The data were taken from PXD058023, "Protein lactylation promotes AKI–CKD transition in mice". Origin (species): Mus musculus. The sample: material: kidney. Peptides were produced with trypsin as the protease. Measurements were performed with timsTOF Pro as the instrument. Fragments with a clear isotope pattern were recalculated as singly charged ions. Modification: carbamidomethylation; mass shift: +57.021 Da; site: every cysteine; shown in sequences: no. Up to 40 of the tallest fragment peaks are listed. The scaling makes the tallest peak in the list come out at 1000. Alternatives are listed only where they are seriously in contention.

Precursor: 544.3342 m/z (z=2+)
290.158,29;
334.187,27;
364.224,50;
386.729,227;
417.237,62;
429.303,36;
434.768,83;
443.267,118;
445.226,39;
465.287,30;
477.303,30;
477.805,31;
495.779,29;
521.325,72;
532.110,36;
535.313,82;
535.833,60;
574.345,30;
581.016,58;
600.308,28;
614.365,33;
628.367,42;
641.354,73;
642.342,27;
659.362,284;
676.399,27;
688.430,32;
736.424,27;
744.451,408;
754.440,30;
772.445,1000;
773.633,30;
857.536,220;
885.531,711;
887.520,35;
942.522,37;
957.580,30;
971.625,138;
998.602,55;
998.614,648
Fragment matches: 429.303: y4 | 445.226: b4 | 659.362: b5 +K[hydroxyisobutyryl] | 772.445: b6 +I | 386.729: b6++ | 885.531: b7 +L | 443.267: b7++ | 998.614: b8 +L | 290.158: b3-H2O | 641.354: b5-H2O | 642.342: b5-NH3 | 754.440: b6-H2O | 417.237: a4 | 744.451: a6 | 857.536: a7
Putative peptide: GLHHK[hydroxyisobutyryl]ILLA
Assignment confidence: 90%
Calculated mass: 1086.6550 Da; Precursor error: -1.0 ppm; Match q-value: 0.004; Peptide ends: one end was not made by the enzyme